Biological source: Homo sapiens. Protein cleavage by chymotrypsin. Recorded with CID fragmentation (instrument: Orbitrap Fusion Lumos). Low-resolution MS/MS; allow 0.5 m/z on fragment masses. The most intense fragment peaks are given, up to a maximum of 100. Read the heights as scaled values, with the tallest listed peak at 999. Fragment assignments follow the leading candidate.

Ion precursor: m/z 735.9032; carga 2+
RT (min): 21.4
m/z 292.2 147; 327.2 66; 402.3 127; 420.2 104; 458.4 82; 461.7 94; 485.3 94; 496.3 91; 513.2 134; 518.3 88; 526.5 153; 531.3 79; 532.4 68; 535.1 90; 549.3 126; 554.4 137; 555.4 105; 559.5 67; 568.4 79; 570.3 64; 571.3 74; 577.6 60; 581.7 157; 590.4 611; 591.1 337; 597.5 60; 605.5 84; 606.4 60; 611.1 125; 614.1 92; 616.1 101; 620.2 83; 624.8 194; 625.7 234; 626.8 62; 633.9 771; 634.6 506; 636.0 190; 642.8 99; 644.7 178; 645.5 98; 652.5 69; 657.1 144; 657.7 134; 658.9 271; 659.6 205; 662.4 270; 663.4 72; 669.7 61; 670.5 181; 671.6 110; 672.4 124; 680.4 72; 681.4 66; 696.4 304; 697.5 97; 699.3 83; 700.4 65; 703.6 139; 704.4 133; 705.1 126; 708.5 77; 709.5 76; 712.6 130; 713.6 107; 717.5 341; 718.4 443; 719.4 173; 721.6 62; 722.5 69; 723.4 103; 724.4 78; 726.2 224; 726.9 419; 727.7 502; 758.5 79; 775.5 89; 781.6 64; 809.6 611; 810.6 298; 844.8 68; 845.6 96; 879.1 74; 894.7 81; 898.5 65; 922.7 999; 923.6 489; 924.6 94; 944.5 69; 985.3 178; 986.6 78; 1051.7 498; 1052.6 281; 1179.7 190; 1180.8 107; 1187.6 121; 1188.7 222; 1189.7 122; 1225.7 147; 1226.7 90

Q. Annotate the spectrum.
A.
292.2	y2 +SW
420.2	y3 +Q
549.3	y4 +E
662.4	y5 +I
775.5	y6 +I
1188.7	y10
658.9	y11(2+) +K
496.3	b5
597.5	b6 +T
696.4	b7 +V
809.6	b8 +I
922.7	b9 +I
1051.7	b10 +E
1179.7	b11 +Q
590.4	b11(2+)
633.9	b12(2+) +S
531.3	y4-H2O
758.5	y6-NH3
781.6	a8
894.7	a9
726.9	prec-H2O(2+)
663.4	y5 M+1
697.5	b7 M+1
810.6	b8 M+1
923.6	b9 M+1
1052.6	b10 M+1
1180.8	b11 M+1
1189.7	y10 M+1

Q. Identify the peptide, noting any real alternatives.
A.
* GPKGRTVIIEQSW (99%)

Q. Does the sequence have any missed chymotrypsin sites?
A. None.

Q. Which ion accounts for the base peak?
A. The ion b9 gives the peak at m/z 922.7; it corresponds to the first 9 residues (GPKGRTVII), charge 1+.